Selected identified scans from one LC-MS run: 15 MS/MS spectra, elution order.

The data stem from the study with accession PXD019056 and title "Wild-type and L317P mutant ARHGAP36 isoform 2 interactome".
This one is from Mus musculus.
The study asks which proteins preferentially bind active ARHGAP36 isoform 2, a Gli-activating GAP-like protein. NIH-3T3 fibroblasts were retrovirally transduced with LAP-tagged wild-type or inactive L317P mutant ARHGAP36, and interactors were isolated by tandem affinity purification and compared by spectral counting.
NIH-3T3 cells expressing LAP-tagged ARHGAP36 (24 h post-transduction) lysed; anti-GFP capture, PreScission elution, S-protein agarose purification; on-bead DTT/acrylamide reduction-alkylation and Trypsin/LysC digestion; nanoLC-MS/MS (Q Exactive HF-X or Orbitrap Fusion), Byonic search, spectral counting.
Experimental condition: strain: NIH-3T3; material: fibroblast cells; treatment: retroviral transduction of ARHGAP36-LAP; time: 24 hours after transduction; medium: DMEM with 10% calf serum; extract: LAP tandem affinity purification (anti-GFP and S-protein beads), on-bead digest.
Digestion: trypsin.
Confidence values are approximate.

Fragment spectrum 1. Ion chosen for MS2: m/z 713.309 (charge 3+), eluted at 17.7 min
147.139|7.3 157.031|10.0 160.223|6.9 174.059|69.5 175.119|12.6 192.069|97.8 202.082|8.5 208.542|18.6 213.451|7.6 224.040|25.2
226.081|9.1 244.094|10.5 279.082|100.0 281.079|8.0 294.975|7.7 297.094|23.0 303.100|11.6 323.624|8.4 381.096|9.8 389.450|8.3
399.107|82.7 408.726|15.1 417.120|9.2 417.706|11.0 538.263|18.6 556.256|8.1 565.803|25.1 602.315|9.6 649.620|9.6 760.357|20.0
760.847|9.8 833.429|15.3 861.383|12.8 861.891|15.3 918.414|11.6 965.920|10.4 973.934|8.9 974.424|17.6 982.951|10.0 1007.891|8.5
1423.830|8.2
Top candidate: (+42.01)-MENSDSNDKGSDQSAAQRR
Probability correct: 90%
Close rivals: none close
Organism: Mus musculus | Residues the ladder does not order: S4-D5, S6-D8, G10-D12, Q13-R18
Ions assigned: y1 175.119 | y7(2+) 408.726 | y10(2+) 538.263 | y11(2+) 602.315 | y14(2+) 760.357 | y16(2+) 861.383 | y17(2+) 918.414 | y18(2+) 982.951 | b1 174.059 | b2 303.100 | y18-H2O(2+) 973.934 | y18-NH3(2+) 974.424 | y16(2+)+i 861.891

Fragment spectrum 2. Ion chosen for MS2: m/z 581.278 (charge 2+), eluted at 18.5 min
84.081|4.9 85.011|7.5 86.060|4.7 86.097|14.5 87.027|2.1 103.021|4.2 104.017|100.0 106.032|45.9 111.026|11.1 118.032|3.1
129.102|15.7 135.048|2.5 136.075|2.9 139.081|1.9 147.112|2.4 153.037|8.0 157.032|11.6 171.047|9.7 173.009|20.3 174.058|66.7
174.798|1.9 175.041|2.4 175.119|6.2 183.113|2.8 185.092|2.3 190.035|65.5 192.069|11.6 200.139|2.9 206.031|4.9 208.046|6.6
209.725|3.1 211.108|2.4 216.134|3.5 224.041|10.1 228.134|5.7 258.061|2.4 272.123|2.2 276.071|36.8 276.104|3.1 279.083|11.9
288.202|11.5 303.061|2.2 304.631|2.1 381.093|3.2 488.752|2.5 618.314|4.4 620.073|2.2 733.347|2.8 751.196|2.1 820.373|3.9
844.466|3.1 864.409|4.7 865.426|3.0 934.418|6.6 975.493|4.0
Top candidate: LNNSDSQDIR
Probability correct: 90%
Close rivals: none close
Organism: Mus musculus | Residues the ladder does not order: L1-N2, S6-D8
Ions assigned: y1 175.119 | y2 288.202 | y5 618.314 | y6 733.347 | y7 820.373 | y8 934.418 | b2 228.134 | b2-NH3 211.108 | a2 200.139 | Imm-L/I 86.097

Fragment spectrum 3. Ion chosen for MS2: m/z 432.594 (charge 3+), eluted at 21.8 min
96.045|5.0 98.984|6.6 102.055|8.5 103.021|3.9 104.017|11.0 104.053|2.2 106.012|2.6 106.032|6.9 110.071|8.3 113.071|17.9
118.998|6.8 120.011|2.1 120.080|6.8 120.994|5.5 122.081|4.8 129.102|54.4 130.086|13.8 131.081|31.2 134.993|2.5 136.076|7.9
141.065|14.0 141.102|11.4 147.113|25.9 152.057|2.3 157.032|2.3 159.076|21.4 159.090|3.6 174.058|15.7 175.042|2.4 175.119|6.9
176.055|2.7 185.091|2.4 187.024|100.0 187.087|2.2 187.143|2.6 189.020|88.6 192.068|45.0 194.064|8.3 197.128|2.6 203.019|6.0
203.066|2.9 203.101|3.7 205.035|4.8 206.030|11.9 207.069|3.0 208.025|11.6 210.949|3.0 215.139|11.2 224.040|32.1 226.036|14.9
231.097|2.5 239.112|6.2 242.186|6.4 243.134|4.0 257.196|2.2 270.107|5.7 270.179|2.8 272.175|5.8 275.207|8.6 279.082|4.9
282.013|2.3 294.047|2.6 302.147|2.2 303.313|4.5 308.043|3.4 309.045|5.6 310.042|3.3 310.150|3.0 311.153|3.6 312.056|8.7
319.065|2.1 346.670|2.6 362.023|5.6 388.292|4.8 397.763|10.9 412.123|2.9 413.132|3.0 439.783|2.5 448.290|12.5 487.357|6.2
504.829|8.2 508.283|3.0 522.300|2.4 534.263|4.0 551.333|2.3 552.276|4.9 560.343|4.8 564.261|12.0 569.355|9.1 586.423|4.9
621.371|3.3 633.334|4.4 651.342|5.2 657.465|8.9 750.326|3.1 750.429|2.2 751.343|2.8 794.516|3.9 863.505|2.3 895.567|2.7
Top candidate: GTEITHAVVIKK
Probability correct: 99%
Close rivals: none close
Organism: Mus musculus | Residues the ladder does not order: G1-T2
Ions assigned: y1 147.113 | y2 275.207 | y3 388.292 | y4 487.357 | y5 586.423 | y6 657.465 | y7 794.516 | y7(2+) 397.763 | y8 895.567 | y8(2+) 448.290 | y9(2+) 504.829 | y10(2+) 569.355 | b2 159.076 | y1-H2O 129.102 | y1-NH3 130.086 | y2-H2O 257.196 | y8-NH3(2+) 439.783 | y10-H2O(2+) 560.343 | b2-H2O 141.065 | b3-H2O 270.107 | b6-H2O(2+) 311.153 | b7-H2O(2+) 346.670 | a2 131.081 | internal-AVV 270.179 | internal-THA 310.150 | Imm-E 102.055 | Imm-H 110.071

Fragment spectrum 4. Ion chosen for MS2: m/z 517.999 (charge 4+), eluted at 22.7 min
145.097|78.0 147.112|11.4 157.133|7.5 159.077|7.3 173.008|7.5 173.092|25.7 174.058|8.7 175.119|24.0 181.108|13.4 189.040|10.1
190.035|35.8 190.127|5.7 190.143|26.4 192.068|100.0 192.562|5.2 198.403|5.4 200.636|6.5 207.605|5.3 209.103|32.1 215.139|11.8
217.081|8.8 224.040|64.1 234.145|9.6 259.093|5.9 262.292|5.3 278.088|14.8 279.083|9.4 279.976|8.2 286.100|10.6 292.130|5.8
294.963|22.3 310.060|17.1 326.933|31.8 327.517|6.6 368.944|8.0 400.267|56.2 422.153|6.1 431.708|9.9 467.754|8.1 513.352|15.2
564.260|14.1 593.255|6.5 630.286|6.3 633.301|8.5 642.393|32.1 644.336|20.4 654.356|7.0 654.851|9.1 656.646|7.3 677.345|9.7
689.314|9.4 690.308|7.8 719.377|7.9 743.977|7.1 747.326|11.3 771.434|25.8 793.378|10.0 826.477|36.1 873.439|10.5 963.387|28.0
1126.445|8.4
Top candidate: TASETRSEGSEYEEIPKR
Probability correct: 90%
Close rivals: none close
Organism: Mus musculus | Residues the ladder does not order: S3-E11, P16-K17
Ions assigned: y1 175.119 | y3 400.267 | y3(2+) 200.636 | y4 513.352 | y5 642.393 | y6 771.434 | y7(2+) 467.754 | y17(3+) 656.646 | b2 173.092 | a2 145.097 | internal-EYE 422.153

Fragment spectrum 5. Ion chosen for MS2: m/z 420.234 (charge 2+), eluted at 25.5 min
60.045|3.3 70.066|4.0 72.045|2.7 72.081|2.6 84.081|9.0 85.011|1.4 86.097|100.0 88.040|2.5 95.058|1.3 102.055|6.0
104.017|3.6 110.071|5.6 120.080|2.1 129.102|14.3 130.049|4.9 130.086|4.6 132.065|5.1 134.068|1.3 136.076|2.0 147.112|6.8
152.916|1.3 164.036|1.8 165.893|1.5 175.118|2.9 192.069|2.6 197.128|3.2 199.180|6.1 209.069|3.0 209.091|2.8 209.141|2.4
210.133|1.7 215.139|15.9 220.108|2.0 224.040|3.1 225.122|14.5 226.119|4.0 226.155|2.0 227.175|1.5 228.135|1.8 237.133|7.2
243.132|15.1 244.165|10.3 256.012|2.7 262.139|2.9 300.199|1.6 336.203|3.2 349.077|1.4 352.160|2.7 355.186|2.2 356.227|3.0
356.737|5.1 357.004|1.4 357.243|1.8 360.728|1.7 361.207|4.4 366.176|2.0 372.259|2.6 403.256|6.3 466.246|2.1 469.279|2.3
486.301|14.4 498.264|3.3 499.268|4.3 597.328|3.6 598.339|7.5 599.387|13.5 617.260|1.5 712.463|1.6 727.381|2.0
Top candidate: EIVHDVK
Probability correct: 85%
Close rivals: none close
Residues the ladder does not order: E1-I2, D5-V6
Ions assigned: y1 147.112 | y3 361.207 | y4 498.264 | y5 597.328 | b2 243.132 | y1-H2O 129.102 | y1-NH3 130.086 | b2-H2O 225.122 | a1 102.055 | a2 215.139 | internal-VH-CO 209.141 | internal-VH 237.133 | internal-VHD 352.160 | Imm-V 72.081 | Imm-K-NH3 84.081 | Imm-L/I 86.097 | Imm-D 88.040 | Imm-H 110.071

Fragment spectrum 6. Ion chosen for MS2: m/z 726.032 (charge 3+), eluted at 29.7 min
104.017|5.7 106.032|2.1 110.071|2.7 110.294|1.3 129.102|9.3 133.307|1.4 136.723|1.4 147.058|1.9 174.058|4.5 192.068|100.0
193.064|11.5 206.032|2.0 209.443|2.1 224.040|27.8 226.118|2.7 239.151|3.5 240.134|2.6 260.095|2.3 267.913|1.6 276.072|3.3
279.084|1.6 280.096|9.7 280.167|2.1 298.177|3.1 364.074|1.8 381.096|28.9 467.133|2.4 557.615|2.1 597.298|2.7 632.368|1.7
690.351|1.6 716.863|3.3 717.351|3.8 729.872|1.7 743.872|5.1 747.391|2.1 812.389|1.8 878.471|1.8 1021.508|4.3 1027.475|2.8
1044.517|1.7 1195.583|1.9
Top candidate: VERPDSQTNKPPHPSLLSC(+71.04)
Probability correct: 90%
Close rivals: none close
Organism: Mus musculus | Residues the ladder does not order: V1-D5, S6-Q7, T8-N9, P11-H13, P14-L17
Ions assigned: y1 193.064 | y2 280.096 | y6 690.351 | y9 1021.508 | b5 597.298 | b7 812.389 | b9 1027.475 | b13(2+) 743.872 | Imm-H 110.071

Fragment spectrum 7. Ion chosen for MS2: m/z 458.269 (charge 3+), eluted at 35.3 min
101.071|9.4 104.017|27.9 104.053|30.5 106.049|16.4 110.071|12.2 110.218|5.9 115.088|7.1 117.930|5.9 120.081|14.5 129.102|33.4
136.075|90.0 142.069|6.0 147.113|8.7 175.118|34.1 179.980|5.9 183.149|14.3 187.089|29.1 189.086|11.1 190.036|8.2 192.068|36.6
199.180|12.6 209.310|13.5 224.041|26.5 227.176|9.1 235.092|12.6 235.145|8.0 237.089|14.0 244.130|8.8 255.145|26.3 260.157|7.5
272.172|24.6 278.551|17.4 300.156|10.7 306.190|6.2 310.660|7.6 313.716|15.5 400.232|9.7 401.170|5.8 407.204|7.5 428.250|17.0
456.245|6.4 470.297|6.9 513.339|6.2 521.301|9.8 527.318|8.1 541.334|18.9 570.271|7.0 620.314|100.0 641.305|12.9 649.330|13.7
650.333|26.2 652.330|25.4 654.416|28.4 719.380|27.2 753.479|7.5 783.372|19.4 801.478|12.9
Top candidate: LLKDAIVYGQPR
Probability correct: 99%
Close rivals: none close
Residues the ladder does not order: K3-D4, Y8-G9
Ions assigned: y1 175.118 | y2 272.172 | y3 400.232 | y5 620.314 | y5(2+) 310.660 | y6 719.380 | b2 227.176 | b4 470.297 | b5 541.334 | b6 654.416 | b7 753.479 | y2-NH3 255.145 | a2 199.180 | a5 513.339 | internal-KD 244.130 | internal-DAI 300.156 | internal-LKDA 428.250 | Imm-Q 101.071 | Imm-Y 136.075

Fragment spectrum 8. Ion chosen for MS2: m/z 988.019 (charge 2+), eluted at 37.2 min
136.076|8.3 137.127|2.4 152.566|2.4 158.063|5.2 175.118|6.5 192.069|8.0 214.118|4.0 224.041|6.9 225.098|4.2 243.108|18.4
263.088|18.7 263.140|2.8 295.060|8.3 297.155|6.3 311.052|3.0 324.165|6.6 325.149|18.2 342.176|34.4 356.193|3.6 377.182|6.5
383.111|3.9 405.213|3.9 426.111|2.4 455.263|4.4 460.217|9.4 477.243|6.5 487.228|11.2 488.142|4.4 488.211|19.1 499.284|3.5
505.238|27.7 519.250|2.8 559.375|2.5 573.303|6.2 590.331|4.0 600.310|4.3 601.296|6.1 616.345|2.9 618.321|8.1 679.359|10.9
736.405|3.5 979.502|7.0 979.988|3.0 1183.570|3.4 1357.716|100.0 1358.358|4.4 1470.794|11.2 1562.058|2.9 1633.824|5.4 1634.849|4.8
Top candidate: QNVYIPGSNATLTNAAGKR
Probability correct: 90%
Close rivals: none close
Residues the ladder does not order: Q1-N2, P6-T13, N14-K18
Ions assigned: y1 175.118 | y6 616.345 | y14 1357.716 | y14(2+) 679.359 | y15 1470.794 | b2 243.108 | b3 342.176 | b4 505.238 | b5 618.321 | b2-H2O 225.098 | b3-H2O 324.165 | b3-NH3 325.149 | b4-H2O 487.228 | b4-NH3 488.211 | b5-H2O 600.310 | b5-NH3 601.296 | a4 477.243 | a5 590.331 | p-NH3(2+) 979.502 | internal-NV 214.118 | internal-VY 263.140 | internal-NVY 377.182 | Imm-Y 136.076

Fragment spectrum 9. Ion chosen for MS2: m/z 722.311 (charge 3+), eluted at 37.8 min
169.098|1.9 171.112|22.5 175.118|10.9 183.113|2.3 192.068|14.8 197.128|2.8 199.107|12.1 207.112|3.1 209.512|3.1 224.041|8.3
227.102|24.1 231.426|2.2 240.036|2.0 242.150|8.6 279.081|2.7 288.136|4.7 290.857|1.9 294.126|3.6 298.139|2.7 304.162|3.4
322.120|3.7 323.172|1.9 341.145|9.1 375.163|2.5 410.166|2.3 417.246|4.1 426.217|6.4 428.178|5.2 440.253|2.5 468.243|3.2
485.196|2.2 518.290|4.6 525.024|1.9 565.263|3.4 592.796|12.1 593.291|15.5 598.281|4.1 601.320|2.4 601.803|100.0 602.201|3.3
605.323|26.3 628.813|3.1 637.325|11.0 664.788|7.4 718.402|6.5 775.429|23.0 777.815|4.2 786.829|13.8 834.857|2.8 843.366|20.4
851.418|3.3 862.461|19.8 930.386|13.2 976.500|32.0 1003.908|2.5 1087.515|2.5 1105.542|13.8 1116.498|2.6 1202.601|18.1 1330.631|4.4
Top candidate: ASFC(+71.04)LEDTSC(+71.04)DYGYHRR
Probability correct: 90%
Close rivals: none close
Organism: Mus musculus | Residues the ladder does not order: A1-S2, E6-D7, T8-D11, Y12-R16
Ions assigned: y1 175.118 | y6 851.418 | y6(2+) 426.217 | y10(2+) 664.788 | y12(2+) 786.829 | y13(2+) 843.366 | y14(2+) 930.386 | y15(2+) 1003.908 | y12-H2O(2+) 777.815 | y13-NH3(2+) 834.857 | b3-H2O 288.136
Probable co-eluting peptide: LGAPENSGISTLER/2 at m/z 722.38, with b2 171.112 | b3 242.150 | y2 304.162 | b5 468.243 | y4 518.290 | y5 605.323 | y6 718.402 | y7 775.429 | y8 862.461 | y9 976.500 | y10 1105.542 | y11 1202.601

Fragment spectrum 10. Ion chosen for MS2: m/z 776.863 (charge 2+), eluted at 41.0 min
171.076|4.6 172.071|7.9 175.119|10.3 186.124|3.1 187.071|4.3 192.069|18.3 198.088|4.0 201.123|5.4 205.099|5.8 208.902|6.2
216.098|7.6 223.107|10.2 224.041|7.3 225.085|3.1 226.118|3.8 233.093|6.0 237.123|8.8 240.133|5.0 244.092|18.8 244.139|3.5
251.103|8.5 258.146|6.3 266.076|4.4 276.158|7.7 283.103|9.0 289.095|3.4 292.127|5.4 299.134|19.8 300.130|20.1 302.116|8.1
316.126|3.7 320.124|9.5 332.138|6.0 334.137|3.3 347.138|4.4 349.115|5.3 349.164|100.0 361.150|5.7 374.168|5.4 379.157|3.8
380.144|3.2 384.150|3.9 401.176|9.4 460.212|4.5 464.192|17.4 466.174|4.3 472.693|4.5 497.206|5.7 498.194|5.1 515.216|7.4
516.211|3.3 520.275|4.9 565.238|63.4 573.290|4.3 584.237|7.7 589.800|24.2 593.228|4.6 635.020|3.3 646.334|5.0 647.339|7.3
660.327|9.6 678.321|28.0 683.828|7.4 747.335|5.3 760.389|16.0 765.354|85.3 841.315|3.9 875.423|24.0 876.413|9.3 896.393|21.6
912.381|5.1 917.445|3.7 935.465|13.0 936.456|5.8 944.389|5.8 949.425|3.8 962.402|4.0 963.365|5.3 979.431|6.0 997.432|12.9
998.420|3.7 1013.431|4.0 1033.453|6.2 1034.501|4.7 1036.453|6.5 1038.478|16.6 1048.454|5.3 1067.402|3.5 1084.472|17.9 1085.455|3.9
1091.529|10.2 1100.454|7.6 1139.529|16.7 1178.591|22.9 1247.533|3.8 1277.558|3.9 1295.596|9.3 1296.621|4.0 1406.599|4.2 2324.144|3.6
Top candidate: GEGMPQYRNPFEK
Probability correct: 90%
Close rivals: none close
Organism: Mus musculus | Residues the ladder does not order: G1-E2, P5-R8, P10-F11
Ions assigned: y2 276.158 | y4 520.275 | y9 1178.591 | y9(2+) 589.800 | y11(2+) 683.828 | b2 187.071 | b3 244.092 | b8(2+) 460.212 | b9 1033.453 | b11 1277.558 | b12 1406.599 | y2-H2O 258.146 | y7-H2O 935.465 | y7-NH3 936.456 | a3 216.098
Probable co-eluting peptide: NGQTNC(+71.04)YQSYSTM(+15.99)SITDC(+71.04)R/3 at m/z 777.32, with b2 172.071 | y1 175.119 | b3 300.130 | y2 349.164 | b4 401.176 | y3 464.192 | b5 515.216 | y4 565.238 | y5 678.321 | y6 765.354 | y8 1013.431

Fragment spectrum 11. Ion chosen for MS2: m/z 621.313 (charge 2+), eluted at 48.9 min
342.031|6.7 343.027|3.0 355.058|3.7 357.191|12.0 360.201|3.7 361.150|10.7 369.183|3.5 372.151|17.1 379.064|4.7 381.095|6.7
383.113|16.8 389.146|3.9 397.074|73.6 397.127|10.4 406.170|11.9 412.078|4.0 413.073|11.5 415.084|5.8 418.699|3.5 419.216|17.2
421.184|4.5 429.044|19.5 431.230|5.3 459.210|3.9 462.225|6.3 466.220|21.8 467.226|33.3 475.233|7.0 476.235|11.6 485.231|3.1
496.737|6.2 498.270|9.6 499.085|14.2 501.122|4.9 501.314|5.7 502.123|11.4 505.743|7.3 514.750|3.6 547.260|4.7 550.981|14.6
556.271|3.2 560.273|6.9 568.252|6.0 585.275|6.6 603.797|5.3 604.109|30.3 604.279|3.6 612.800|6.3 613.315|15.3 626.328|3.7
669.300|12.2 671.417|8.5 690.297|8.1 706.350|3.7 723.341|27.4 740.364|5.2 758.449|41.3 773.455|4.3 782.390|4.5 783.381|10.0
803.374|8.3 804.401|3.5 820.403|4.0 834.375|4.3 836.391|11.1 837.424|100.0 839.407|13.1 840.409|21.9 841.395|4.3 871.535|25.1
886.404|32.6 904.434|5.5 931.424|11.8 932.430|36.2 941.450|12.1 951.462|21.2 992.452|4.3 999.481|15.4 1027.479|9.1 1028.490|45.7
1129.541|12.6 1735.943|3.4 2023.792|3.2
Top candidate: LTSTGLTFMDR
Probability correct: 90%
Close rivals: none close
Residues the ladder does not order: L1-T2, S3-T4, M9-R11
Ions assigned: y3 421.184 | y4 568.252 | y5 669.300 | y6 782.390 | y7 839.407 | y9 1027.479 | y8-NH3(2+) 462.225 | p-NH3(2+) 612.800
Probable co-eluting peptide: DAGQISGLNVLR/2 at m/z 621.84, with b4 372.151 | b5 485.231 | y4 501.314 | y6 671.417 | y7 758.449 | y8 871.535

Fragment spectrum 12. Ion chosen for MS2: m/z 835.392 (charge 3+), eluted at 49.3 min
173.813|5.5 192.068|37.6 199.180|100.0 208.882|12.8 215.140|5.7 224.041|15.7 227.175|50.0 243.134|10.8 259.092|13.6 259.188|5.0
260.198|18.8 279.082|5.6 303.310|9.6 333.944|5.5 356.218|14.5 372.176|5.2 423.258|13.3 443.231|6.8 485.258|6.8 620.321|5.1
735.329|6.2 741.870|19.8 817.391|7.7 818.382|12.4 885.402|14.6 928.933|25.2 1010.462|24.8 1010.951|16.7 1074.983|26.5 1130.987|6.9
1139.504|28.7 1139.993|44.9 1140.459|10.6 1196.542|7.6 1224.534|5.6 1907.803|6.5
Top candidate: LLEEYSGDDTRNVEETTEYLK
Probability correct: 90%
Close rivals: none close
Organism: Mus musculus | Residues the ladder does not order: G7-D9, T10-E18, L20-K21
Ions assigned: y2 260.198 | y3 423.258 | y12(2+) 741.870 | y15(2+) 885.402 | y16(2+) 928.933 | y17(2+) 1010.462 | y18(2+) 1074.983 | y19(2+) 1139.504 | b2 227.175 | b3 356.218 | b4 485.258 | y19-NH3(2+) 1130.987 | a2 199.180 | internal-LE-CO 215.140 | internal-LE 243.134 | internal-EE 259.092 | internal-LEE 372.176

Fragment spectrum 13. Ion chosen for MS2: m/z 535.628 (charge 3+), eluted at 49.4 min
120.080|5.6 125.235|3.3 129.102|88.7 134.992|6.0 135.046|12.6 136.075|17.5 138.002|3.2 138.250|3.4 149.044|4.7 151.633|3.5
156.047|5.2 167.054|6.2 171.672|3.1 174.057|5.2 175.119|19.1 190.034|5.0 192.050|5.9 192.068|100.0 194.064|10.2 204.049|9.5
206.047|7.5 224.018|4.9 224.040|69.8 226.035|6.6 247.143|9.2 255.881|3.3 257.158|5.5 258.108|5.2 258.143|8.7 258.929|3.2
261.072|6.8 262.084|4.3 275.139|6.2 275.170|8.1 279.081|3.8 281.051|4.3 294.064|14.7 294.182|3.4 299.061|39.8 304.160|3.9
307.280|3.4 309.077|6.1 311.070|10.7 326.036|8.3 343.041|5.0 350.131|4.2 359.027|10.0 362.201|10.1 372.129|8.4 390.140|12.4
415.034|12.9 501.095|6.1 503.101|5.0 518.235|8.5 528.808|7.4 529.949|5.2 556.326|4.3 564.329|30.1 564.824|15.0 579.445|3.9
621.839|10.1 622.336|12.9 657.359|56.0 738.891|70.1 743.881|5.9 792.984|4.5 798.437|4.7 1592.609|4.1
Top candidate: KYADALQEIIRER
Probability correct: 99%
Close rivals: none close
Organism: Mus musculus | Residues the ladder does not order: L6-R11
Ions assigned: y1 175.119 | y2 304.160 | y8(2+) 528.808 | y9(2+) 564.329 | y10(2+) 621.839 | y11(2+) 657.359 | y12(2+) 738.891 | b5(2+) 275.139 | y6-NH3 798.437 | p-NH3(3+) 529.949 | internal-ADA 258.108 | internal-YAD 350.131 | Imm-Y 136.075 | y10(2+)+i 622.336

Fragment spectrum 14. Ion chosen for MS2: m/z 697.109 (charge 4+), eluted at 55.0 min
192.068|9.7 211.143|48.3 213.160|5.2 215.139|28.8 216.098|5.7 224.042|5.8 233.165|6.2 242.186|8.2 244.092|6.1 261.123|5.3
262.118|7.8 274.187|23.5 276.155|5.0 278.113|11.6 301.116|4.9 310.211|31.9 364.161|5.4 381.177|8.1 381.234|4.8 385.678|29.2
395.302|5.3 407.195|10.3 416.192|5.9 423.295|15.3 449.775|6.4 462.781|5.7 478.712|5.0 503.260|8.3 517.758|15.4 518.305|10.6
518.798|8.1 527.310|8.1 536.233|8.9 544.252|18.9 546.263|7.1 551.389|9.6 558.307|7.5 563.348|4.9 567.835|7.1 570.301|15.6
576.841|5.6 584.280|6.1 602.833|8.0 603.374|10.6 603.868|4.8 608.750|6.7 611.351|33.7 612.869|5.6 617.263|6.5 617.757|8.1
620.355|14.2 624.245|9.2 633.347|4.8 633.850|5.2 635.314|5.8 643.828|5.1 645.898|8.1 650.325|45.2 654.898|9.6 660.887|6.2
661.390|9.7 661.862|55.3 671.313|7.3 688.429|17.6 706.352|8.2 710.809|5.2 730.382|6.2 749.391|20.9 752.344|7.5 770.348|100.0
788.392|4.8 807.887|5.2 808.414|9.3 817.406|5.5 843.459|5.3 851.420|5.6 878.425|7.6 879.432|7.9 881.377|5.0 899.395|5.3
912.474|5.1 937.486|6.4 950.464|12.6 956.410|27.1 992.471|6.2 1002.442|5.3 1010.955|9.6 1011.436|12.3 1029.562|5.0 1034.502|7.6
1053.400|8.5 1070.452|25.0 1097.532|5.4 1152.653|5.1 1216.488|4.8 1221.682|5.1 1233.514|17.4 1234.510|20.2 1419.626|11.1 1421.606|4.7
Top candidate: LTPLVLKPFGNSVSVYNGEPEHMEK
Probability correct: 90%
Close rivals: none close
Organism: Mus musculus | Residues the ladder does not order: L1-T2, P3-K7, P8-V13, S14-V15, P20-E21, E24-K25
Ions assigned: y2 276.155 | y3 407.195 | y4 544.252 | y6 770.348 | y6(2+) 385.678 | y7 899.395 | y8 956.410 | y8(2+) 478.712 | y9 1070.452 | y10 1233.514 | y10(2+) 617.263 | y12 1419.626 | y18(2+) 1010.955 | b2 215.139 | y6-H2O 752.344 | y7-H2O 881.377 | y10-NH3 1216.488 | y10-NH3(2+) 608.750 | y18-NH3(2+) 1002.442 | internal-NGE 301.116 | internal-PLV 310.211 | internal-PEH 364.161 | internal-PFGN 416.192 | internal-PLVL 423.295 | internal-PLVLK 551.389 | internal-PEHME 624.245 | y10+i 1234.510

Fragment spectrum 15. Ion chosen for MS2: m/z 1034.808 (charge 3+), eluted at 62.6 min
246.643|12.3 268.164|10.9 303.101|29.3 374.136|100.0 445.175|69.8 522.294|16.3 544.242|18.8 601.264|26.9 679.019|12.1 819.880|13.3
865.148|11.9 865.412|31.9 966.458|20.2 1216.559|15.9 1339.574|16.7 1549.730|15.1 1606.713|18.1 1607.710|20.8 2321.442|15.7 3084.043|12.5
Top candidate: (+42.01)-MEAAVGAPDGVDQGGVGPLEDETPMDAYLR
Probability correct: 90%
Close rivals: none close
Organism: Mus musculus | Residues the ladder does not order: M1-E2, A7-V16, P18-L19, E20-E22, P24-D26, A27-R30
Ions assigned: y4 522.294 | y7 865.412 | y8 966.458 | y11 1339.574 | y13 1549.730 | y14 1606.713 | b2 303.101 | b3 374.136 | b4 445.175 | b5 544.242 | b6 601.264 | internal-GPL 268.164 | y14+i 1607.710